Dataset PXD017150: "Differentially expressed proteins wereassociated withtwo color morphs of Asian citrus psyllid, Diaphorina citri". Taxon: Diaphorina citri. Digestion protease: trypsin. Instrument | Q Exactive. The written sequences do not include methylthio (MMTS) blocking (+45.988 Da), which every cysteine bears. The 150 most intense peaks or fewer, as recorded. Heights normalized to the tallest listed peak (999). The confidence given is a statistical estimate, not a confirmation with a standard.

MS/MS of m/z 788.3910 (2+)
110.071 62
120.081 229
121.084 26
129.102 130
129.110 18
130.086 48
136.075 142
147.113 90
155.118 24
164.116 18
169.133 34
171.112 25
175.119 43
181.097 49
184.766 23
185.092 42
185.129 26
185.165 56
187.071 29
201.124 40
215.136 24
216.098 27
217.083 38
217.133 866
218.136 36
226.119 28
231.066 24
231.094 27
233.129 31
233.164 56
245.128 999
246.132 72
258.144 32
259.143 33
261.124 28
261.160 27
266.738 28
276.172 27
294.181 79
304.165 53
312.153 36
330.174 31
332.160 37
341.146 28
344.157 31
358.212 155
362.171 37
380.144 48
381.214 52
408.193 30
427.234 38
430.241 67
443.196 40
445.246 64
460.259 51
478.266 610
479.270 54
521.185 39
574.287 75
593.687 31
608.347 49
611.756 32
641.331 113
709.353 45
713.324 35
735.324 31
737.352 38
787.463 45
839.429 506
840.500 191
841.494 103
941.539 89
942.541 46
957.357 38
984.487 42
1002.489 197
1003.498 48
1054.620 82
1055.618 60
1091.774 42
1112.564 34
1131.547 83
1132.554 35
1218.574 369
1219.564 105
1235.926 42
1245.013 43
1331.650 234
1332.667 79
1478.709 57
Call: PFISEYPTYPSFK
Probability: 99%
Calculated mass: 1574.7657 Da; Error: +1.1 ppm; Share of listed intensity explained: 73%; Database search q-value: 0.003; Protein: Uncharacterized protein LOC103524647 isoform X1 (LOC103524647, A0A1S3DUM4); Residues: 74-86; Organism: Diaphorina citri; Measured neutral mass: 1574.767 Da; Residues whose order the peaks leave open: P7-T8
Assignments: b2 245.13, a2 217.13, y4 478.27, y7 839.43, y10 1218.57, y11 1331.65, imm. F 120.08, y8 1002.49, b3 358.21, imm. Y 136.08, y1-H2O 129.10, y5 641.33, y1 147.11, y9 1131.55, y2 294.18, b5 574.29, b2 13C 246.13, b4 445.25, y12 1478.71, int(FI-CO) 233.16, y4 13C 479.27, y3 381.21, y4-H2O 460.26, y8 13C 1003.50, y1-NH3 130.09, int(SEY) 380.14, a6 709.35, y8-H2O 984.49, int(PS) 185.09, int(IS) 201.12, int(SE) 217.08, b4-H2O 427.23, b6 737.35, int(YPT) 362.17, int(PSF) 332.16, a2 13C 218.14, y9 13C 1132.55, int(YP-CO) 233.13, int(YP) 261.12, y2-H2O 276.17, int(FI) 261.16, imm. F 13C 121.08